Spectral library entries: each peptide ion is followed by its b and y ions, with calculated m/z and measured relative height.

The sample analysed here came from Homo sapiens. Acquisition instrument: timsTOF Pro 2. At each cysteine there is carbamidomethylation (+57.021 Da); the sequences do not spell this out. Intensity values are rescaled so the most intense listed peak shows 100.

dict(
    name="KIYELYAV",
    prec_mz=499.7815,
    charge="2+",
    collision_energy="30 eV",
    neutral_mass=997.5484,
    ms2={405.25: (78, "b3"), 534.29: (53, "b4"), 647.38: (39, "b5"), 810.44: (100, "b6"), 881.48: (57, "b7")}
)

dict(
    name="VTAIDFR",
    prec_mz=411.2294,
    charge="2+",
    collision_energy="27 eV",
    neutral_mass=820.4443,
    ms2={322.19: (88, "y2"), 437.21: (33, "y3"), 550.30: (68, "y4"), 621.34: (100, "y5"), 722.38: (63, "y6")}
)

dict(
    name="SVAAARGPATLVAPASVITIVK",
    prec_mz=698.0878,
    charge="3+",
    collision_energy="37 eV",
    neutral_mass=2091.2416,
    ms2={329.18: (10, "b4"), 400.22: (10, "b5"), 441.74: (11, "b10++"), 460.31: (27, "y4"), 464.30: (100, "y9++"), 498.29: (56, "b11++"), 499.82: (71, "y10++"), 547.82: (44, "b12++"), 556.32: (29, "b6"), 573.40: (59, "y5"), 613.34: (39, "b7"), 667.38: (22, "b15++"), 672.47: (30, "y6"), 759.50: (66, "y7"), 781.43: (40, "b9"), 830.53: (37, "y8"), 882.48: (70, "b10"), 882.54: (10, "y18++"), 927.59: (34, "y9"), 953.58: (10, "y20++"), 995.56: (50, "b11"), 998.62: (40, "y10"), 1094.63: (22, "b12"), 1097.69: (27, "y11"), 1165.67: (32, "b13"), 1210.78: (10, "y12")}
)

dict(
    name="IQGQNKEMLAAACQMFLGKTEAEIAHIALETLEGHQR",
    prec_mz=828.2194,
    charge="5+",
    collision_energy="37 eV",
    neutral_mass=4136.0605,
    ms2={299.17: (40, "b3"), 303.18: (10, "y2"), 370.20: (42, "y6++"), 399.71: (10, "b7++"), 427.23: (25, "b4"), 440.24: (20, "y3"), 465.23: (29, "b8++"), 497.26: (76, "y4"), 557.29: (46, "b10++"), 577.30: (44, "y10++"), 626.30: (10, "y5"), 628.33: (87, "b12++"), 633.84: (100, "y11++"), 702.37: (21, "y12++"), 737.89: (11, "y13++"), 739.38: (10, "y6"), 794.43: (26, "y14++"), 798.41: (22, "b7"), 840.43: (64, "y7"), 894.47: (41, "y16++"), 929.45: (39, "b8"), 958.99: (46, "y17++"), 996.48: (85, "b18++"), 1009.52: (11, "y18++"), 1042.54: (35, "b9"), 1082.56: (30, "y9"), 1153.60: (64, "y10"), 1158.62: (62, "y21++"), 1184.61: (10, "b11"), 1211.09: (76, "b22++"), 1232.15: (13, "y22++"), 1255.65: (10, "b12"), 1266.68: (27, "y11"), 1275.61: (10, "b23++")}
)

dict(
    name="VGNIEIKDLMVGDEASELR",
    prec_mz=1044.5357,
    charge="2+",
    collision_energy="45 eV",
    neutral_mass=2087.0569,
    ms2={384.22: (42, "b4"), 513.27: (100, "b5"), 575.31: (76, "y5"), 626.35: (40, "b6"), 704.36: (64, "y6"), 819.38: (45, "y7"), 869.47: (69, "b8"), 876.41: (44, "y8"), 975.47: (44, "y9"), 982.56: (18, "b9"), 1106.51: (20, "y10"), 1113.60: (75, "b10"), 1212.67: (100, "b11"), 1334.63: (58, "y12"), 1462.72: (18, "y13")}
)

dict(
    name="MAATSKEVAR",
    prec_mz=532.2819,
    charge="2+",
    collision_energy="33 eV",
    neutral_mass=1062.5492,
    ms2={274.12: (69, "b3"), 345.22: (50, "y3"), 375.17: (48, "b4"), 462.20: (12, "b5"), 474.27: (100, "y4"), 590.30: (20, "b6"), 602.36: (80, "y5"), 689.39: (39, "y6"), 790.44: (46, "y7"), 818.41: (70, "b8"), 861.48: (62, "y8"), 932.52: (10, "y9")}
)